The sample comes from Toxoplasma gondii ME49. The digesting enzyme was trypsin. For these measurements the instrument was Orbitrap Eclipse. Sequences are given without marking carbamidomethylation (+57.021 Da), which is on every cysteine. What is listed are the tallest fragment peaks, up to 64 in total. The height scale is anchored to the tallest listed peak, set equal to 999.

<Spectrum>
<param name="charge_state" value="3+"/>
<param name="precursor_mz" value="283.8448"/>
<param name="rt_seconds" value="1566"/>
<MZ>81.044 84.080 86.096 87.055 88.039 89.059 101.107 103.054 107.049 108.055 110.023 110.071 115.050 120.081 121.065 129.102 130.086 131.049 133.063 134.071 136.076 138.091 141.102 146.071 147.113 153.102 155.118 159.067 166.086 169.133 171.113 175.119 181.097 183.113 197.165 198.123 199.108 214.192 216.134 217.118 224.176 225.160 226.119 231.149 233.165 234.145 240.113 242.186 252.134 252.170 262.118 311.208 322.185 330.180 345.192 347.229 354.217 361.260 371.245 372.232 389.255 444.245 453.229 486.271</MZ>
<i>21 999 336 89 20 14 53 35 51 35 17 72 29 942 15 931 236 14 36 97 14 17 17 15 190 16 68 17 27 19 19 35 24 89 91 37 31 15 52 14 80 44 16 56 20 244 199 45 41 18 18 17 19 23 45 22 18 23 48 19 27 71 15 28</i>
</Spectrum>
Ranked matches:
#1 KLFNLSK 0.99
Mods: none; Formula: C40H68N10O10; Calculated monoisotopic mass: 848.5120 Da; Intensity explained: 75%; Protein match: Ribosomal protein RPS6 (TGRH88_009220, A0A7J6KCE7); Protein positions: 201-207; Species: Toxoplasma gondii; Stretches of unproven order: K1-L2
Annotation: 84.08 = K-NH3 immonium | 120.08 = F immonium | 129.10 = y1-H2O | 86.10 = L/I immonium | 234.15 = y2 | 130.09 = y1-NH3 | 147.11 = y1 | 87.06 = N immonium | 224.18 = b2-H2O | 444.25 = y4-NH3 | 101.11 = a1 | 216.13 = y2-H2O | 371.25 = b3-H2O | 242.19 = b2 | 225.16 = b2-NH3 | 486.27 = b4-NH3 | 389.26 = b3 | 361.26 = a3 | 347.23 = y3 | 372.23 = b3-NH3 | 262.12 = internal FN | 214.19 = a2 | 217.12 = y2-NH3